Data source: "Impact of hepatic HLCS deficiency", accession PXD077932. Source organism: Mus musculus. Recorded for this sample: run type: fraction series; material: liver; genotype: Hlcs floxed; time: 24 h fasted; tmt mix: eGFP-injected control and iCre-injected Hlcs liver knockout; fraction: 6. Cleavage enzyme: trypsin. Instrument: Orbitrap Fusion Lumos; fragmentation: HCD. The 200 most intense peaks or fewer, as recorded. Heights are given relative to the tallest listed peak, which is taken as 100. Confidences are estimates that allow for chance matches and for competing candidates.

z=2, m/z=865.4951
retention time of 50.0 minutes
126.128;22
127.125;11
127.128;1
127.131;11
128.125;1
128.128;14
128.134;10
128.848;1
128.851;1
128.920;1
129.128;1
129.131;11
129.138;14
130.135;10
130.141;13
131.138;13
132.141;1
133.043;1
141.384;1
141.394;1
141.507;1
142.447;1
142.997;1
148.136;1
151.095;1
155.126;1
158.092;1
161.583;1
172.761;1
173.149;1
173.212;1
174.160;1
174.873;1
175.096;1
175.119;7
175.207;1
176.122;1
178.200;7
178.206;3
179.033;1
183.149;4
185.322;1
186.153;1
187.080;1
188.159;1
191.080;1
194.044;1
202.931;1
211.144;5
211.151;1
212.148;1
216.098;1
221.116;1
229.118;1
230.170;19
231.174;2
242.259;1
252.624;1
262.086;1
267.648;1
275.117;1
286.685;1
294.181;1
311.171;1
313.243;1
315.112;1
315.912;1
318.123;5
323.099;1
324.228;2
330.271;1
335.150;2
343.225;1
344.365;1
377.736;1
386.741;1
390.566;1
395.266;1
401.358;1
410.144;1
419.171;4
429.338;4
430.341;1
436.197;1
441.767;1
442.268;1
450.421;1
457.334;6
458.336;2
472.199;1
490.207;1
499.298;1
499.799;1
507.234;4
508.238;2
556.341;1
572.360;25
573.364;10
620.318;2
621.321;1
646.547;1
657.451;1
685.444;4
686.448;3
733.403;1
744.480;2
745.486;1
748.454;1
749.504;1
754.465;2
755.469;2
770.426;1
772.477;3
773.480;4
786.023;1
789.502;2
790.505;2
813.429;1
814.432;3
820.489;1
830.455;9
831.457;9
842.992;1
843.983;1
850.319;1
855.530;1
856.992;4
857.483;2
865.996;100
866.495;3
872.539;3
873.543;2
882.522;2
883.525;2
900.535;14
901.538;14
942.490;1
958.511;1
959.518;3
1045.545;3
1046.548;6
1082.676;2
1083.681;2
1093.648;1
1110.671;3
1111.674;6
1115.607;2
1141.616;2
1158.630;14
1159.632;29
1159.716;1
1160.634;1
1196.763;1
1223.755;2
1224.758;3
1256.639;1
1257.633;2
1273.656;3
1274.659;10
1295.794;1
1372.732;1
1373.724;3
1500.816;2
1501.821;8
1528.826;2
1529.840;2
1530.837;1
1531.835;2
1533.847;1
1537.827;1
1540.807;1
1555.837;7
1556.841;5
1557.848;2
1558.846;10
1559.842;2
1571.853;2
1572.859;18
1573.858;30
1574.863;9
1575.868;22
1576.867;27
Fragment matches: 175.119 y1, 335.150 y2, 436.197 y3, 507.234 y4, 620.318 y5, 733.403 y6, 830.455 y7, 958.511 y8, 1045.545 y9, 1158.630 y10, 1273.656 y11, 1372.732 y12, 457.334 b2, 572.360 b3, 685.444 b4, 772.477 b5, 900.535 b6, 499.298 b7++, 1110.671 b8, 1223.755 b9, 158.092 y1-NH3, 318.123 y2-NH3, 419.171 y3-NH3, 490.207 y4-NH3, 813.429 y7-NH3, 1256.639 y11-NH3, 754.465 b5-H2O, 882.522 b6-H2O, 441.767 b6-H2O++, 1093.648 b8-NH3, 330.271 a1, 429.338 a2, 657.451 a4, 744.480 a5, 872.539 a6, 1082.676 a8, 324.228 internal PLI, 395.266 internal PLIA, 133.043 Imm-C(cam), 230.170 cleaved tag, 126.128 reporter ion, 127.125 reporter ion, 127.128 reporter ion, 127.131 reporter ion, 128.125 reporter ion, 128.128 reporter ion, 128.134 reporter ion, 129.128 reporter ion, 129.131 reporter ion, 129.138 reporter ion, 130.135 reporter ion, 130.141 reporter ion, 131.138 reporter ion, 132.141 reporter ion isotope, 176.122 y1 isotope, 231.174 cleaved tag isotope, 430.341 a2 isotope, 458.336 b2 isotope, 508.238 y4 isotope, 573.364 b3 isotope, 621.321 y5 isotope, 686.448 b4 isotope, 745.486 a5 isotope, 755.469 b5-H2O isotope, 831.457 y7 isotope, 873.543 a6 isotope, 883.525 b6-H2O isotope, 901.538 b6 isotope
Call: (tmt)-KVDLSQPLIATC(cam)R, likely, 65%; else K(tmt)VDLSQPLIATC(cam)R, unlikely, 30%
Protein match: Thiosulfate sulfurtransferase (Tst, P52196)
Organism: Mus musculus